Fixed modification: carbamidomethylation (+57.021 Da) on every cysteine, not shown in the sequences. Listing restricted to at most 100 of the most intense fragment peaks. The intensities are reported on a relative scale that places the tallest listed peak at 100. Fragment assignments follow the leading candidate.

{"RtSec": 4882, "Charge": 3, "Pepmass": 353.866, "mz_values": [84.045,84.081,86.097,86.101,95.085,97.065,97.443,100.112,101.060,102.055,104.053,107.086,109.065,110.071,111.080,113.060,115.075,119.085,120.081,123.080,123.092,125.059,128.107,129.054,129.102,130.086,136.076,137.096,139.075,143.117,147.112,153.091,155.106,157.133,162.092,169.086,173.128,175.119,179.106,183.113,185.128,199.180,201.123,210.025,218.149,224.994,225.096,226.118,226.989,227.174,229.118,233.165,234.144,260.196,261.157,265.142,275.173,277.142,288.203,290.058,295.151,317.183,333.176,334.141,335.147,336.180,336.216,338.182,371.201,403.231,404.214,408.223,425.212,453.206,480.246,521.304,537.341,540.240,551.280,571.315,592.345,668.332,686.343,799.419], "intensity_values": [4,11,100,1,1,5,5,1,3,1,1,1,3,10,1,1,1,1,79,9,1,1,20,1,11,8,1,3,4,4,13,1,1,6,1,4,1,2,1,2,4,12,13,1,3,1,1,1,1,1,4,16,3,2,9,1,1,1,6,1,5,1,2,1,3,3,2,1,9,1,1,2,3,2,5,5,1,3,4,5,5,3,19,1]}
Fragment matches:
mz,ion
147.112,y1
234.144,y2
371.201,y3
571.315,y5
686.343,y6
799.419,y7
261.157,b2
129.102,y1-H2O
130.086,y1-NH3
109.065,y2-NH3²⁺
668.332,y6-H2O
233.165,a2
173.128,int(SI-CO)
183.113,int(SI-H2O)
199.180,int(LI-CO)
201.123,int(SI)
225.096,int(HS)
227.174,int(LI)
229.118,int(ID)
338.182,int(SIH)
425.212,int(SIHS)
453.206,int(DSIH)
84.081,immonium K-NH3
86.097,immonium L/I
110.071,immonium H
120.081,immonium F
Assignment: FLIDSIHSK
Match confidence: 99%
Next best: none close
Molecular formula: C49H78N12O14; Monoisotopic mass: 1058.5760 Da; Matched intensity: 68%; Cleavages seen: 6 of 8; Organism: Mus musculus; Measured neutral mass: 1058.576 Da; Residues the ladder does not order: F1-L2, S5-I6

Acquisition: Sampled organism(s): Mus musculus. Sample details: material: whole brain lysate immunoprecipitate; treatment: anti-Gαo IP, GDP; dose: 100 µM nucleotide; extract: gel plug in-gel tryptic digest. Protein cleavage by trypsin. Setup: Q Exactive Plus, HCD.